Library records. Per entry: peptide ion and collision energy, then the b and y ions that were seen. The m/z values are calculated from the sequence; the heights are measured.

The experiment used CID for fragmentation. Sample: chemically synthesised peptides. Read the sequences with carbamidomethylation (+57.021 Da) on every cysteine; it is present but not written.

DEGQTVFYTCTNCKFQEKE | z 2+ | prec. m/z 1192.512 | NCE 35
405.198:6 <y3>
430.157:3 <b4>
531.205:5 <b5>
533.257:9 <y4>
592.274:2 <y9(2+)>
630.273:6 <b6>
672.290:1 <y10(2+)>
680.325:19 <y5>
722.813:5 <y11(2+)>
777.341:8 <b7>
804.345:8 <y12(2+)>
808.420:12 <y6>
877.879:13 <y13(2+)>
926.387:4 <b15(2+)>
927.413:13 <y14(2+)>
940.405:9 <b8>
968.451:18 <y7>
977.937:31 <y15(2+)>
990.417:3 <b16(2+)>
1041.452:11 <b9>
1054.938:11 <b17(2+)>
1070.477:47 <y17(2+)>
1082.494:19 <y8>
1118.985:19 <b18(2+)>
1134.999:100 <y18(2+)>
1183.541:17 <y9>

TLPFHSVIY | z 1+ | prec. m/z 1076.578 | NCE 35
481.266:1 <y4>
596.319:12 <b5>
618.325:13 <y5>
683.351:13 <b6>
782.420:50 <b7>
862.446:69 <y7>
895.504:100 <b8>

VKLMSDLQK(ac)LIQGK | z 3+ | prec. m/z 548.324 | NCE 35
204.134:28 <y2>
228.171:8 <b2>
280.167:3 <b5(2+)>
332.193:37 <y3>
341.255:2 <b3>
364.737:24 <y6(2+)>
394.223:5 <b7(2+)>
428.766:26 <y7(2+)>
445.277:100 <y4>
458.252:29 <b8(2+)>
472.295:19 <b4>
485.308:13 <y8(2+)>
542.822:7 <y9(2+)>
543.305:1 <b9(2+)>
558.361:63 <y5>
559.327:12 <b5>
586.338:40 <y10(2+)>
599.847:68 <b10(2+)>
651.858:4 <y11(2+)>
656.389:53 <b11(2+)>
674.354:12 <b6>
708.400:20 <y12(2+)>
720.418:76 <b12(2+)>
728.466:57 <y6>
748.929:11 <b13(2+)>
772.447:1 <y13(2+)>
787.438:23 <b7>
856.525:7 <y7>
915.497:14 <b8>
1084.636:1 <y9>
1085.602:6 <b9>
1198.686:2 <b10>
1311.771:1 <b11>

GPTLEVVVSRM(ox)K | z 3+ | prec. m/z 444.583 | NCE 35
155.081:24 <b2>
256.129:7 <b3>
368.213:3 <y6(2+)>
369.213:3 <b4>
417.747:31 <y7(2+)>
482.268:62 <y8(2+)>
537.281:3 <y4>
538.810:83 <y9(2+)>
589.334:100 <y10(2+)>